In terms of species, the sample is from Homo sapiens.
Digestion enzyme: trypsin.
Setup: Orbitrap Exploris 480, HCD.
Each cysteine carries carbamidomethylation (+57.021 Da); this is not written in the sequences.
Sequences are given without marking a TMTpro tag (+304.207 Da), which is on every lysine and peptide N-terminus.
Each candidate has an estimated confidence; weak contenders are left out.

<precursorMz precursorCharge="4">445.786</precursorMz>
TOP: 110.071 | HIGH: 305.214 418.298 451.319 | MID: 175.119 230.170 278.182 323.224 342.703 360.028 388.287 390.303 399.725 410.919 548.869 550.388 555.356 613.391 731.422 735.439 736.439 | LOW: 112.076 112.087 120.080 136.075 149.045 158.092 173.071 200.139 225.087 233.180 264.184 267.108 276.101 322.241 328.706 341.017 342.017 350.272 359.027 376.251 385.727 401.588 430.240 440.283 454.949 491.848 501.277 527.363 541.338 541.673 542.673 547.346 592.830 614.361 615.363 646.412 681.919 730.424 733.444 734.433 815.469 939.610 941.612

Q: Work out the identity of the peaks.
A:
110.07  imm(H)
418.30  b1
451.32  y1
305.21  intact tag
278.18  b2++
550.39  y2
410.92  b5+++
390.30  a1
548.87  y4++
555.36  b2
342.70  b3++
613.39  y5++
399.73  b4++
491.85  y3++
681.92  y6++
454.95  y6+++
527.36  a2
267.11  HE internal

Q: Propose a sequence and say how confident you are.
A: IHENKVK, very high